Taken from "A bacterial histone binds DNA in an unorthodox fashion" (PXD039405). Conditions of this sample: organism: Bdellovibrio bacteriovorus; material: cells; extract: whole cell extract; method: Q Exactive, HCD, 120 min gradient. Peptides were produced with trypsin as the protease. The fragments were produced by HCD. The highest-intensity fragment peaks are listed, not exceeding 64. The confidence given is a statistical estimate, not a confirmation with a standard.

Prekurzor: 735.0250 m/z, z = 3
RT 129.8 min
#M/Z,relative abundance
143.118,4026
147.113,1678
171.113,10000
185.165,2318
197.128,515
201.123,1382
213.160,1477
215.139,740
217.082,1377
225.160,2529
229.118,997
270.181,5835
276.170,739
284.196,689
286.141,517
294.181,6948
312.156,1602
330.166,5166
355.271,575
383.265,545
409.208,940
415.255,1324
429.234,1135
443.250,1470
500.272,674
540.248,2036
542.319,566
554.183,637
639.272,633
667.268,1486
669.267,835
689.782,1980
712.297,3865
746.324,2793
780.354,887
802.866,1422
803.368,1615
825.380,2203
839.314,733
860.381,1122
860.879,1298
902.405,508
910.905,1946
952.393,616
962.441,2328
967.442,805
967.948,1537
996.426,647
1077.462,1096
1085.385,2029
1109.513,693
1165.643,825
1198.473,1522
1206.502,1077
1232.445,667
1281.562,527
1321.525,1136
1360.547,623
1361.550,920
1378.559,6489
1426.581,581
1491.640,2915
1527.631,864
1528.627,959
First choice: VAVLTDILGDEDHLGDMDFK
Conf.: 0.99
Mods: none; Monoisotopic mass: 2202.0515 Da; Share of listed intensity explained: 81%; Backbone bonds with an ion: 17 of 19; Taxon: Bdellovibrio bacteriovorus; Observed mass: 2202.053 Da
Assigned peaks: y1 (147.113), y2 (294.181), y3 (409.208), y4 (540.248), y6 (712.297), y7 (825.380), y8 (962.441), y9 (1077.462), y10 (1206.502), y11 (1321.525), y12 (1378.559), y12++ (689.782), y13 (1491.640), y13++ (746.324), y14++ (802.866), y15++ (860.381), y16++ (910.905), y17++ (967.442), b2 (171.113), b3 (270.181), b4 (383.265), y2-H2O (276.170), y12-H2O (1360.547), a2 (143.118), a4 (355.271), internal-VL-CO (185.165), internal-LT-H2O (197.128), internal-DI-CO (201.123), internal-VL (213.160), internal-LT (215.139), internal-TD (217.082), internal-DI (229.118), internal-AVL (284.196), internal-LGD (286.141), internal-LTD-H2O (312.156), internal-LTD (330.166), internal-VLTD (429.234), internal-LTDI (443.250), y14++ iso1 (803.368), y15++ iso1 (860.879), y17++ iso1 (967.948), y12-H2O iso1 (1361.550)